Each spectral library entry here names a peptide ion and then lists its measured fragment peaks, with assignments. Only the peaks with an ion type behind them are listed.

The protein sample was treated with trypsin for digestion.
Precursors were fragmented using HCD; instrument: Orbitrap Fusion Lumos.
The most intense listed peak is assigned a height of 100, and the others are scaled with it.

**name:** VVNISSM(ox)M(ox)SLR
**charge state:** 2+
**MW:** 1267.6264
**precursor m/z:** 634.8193
(171.149 52) [a2]
(175.118 59) [y1]
(199.144 45) [b2]
(313.186 67) [b3]
(756.334 22) [y6]
(779.370 52) [y7-CH4SO]
(843.370 100) [y7]
(1006.498 37) [y9-CH4SO]
(1053.467 18) [y9-NH3]
(1054.471 20) [y9-NH3 M+1]
(1070.496 52) [y9]
Match confidence: 99%